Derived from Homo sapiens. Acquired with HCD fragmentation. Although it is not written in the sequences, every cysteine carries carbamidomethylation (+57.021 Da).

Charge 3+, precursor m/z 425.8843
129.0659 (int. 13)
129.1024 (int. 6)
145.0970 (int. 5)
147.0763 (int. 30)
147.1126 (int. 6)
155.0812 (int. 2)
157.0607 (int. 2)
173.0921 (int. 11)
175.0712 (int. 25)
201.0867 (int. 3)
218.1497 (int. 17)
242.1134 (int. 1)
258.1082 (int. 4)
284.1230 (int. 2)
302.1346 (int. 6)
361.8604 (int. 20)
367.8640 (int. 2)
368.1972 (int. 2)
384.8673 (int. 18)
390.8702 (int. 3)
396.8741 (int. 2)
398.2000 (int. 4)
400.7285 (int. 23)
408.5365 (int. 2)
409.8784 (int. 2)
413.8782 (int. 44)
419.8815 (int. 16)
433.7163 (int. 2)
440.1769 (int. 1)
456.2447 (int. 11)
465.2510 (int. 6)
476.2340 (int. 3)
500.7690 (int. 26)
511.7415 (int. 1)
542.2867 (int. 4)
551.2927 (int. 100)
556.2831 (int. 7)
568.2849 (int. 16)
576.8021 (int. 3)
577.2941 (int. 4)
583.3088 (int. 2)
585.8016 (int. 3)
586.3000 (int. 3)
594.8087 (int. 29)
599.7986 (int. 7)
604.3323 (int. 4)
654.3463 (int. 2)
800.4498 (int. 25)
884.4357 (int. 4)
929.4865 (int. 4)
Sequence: SSTAEPVKEEAK
Posterior probability: 0.99
Modifications: none; Formula: C53H90N14O22; Calculated mass: 1274.6354 Da; Mass error: -3.4 ppm; Observed mass: 1274.631 Da
Identified fragments: 147.1126: y1, 218.1497: y2, 476.2340: y4, 604.3323: y5, 800.4498: y7, 400.7285: y7(2+), 929.4865: y8, 465.2510: y8(2+), 500.7690: y9(2+), 551.2927: y10(2+), 367.8640: y10(3+), 594.8087: y11(2+), 396.8741: y11(3+), 175.0712: b2, 129.1024: y1-H2O, 456.2447: y8-H2O(2+), 542.2867: y10-H2O(2+), 585.8016: y11-H2O(2+), 586.3000: y11-NH3(2+), 157.0607: b2-H2O, 258.1082: b3-H2O, 147.0763: a2, 419.8815: prec-H2O(3+), 145.0970: int. TA-CO, 155.0812: int. TA-H2O, 173.0921: int. TA, 201.0867: int. AE, 284.1230: int. TAE-H2O, 302.1346: int. TAE, 583.3088: int. PVKEE, 654.3463: int. PVKEEA, 368.1972: y10(3+) 13C